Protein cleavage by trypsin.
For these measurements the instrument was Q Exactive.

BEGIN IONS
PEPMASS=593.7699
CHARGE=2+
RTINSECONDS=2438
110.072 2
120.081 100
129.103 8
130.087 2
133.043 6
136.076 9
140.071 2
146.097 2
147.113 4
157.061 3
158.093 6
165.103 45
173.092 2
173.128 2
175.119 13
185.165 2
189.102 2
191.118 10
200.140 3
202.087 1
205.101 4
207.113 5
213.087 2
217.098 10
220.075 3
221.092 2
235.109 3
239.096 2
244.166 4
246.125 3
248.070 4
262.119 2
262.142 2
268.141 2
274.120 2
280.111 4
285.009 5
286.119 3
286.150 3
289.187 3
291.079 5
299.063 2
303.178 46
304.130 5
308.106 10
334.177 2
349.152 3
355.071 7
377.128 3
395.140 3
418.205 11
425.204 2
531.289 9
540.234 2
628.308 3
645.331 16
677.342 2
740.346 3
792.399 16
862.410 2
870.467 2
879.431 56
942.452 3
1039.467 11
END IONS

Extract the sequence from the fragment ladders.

Converting the precursor at m/z 593.7699 (2+) to neutral mass gives 1185.525 Da.

y ladder, starting at 19.018 for water plus a proton, read from the C-terminus:
y1 175.119: +156.101 = R
y ion 303.178: +128.059 = perhaps Q, or A + G (order unknown)
y ion 418.205: +115.027 = D
y ion 531.289: +113.084 = L/I
y ion 645.331: +114.042 = N
y ion 792.399: +147.068 = F
y ion 879.431: +87.032 = S
y ion 1039.467: +160.036 = C(+57.02)
From: last y ion; to: whole peptide (MH+); difference: 147.07 = F

b series, N-terminal end first, starting from the mass of a proton (1.007):
b2 308.106: +307.099 = perhaps C(+57.02) + F (order unknown)
b3 395.140: +87.034 = S

Partial sequence: FC[+57.0215]SFNLD(128.059 Da)R. Read L as L or I.

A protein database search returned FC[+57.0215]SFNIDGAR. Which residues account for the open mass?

128.059 Da is GA, whose residues add up to 128.059.
The peptide's calculated mass is 1185.524 Da.

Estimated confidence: near certain
Peak labels: 120.081 [immonium F], 133.043 [immonium C(cam)], 158.093 [y1-NH3], 175.119 [y1], 207.113 [internal SF-CO], 217.098 [internal SF-H2O], 220.075 [internal C[+57.0215]S-CO], 235.109 [internal SF], 248.070 [internal C[+57.0215]S], 262.119 [internal FN], 280.111 [a2], 286.150 [y3-NH3], 303.178 [y3], 308.106 [b2], 349.152 [internal SFN], 377.128 [b3-H2O], 395.140 [b3], 418.205 [y4], 531.289 [y5], 628.308 [y6-NH3], 645.331 [y6], 792.399 [y7], 862.410 [y8-NH3], 879.431 [y8], 1039.467 [y9]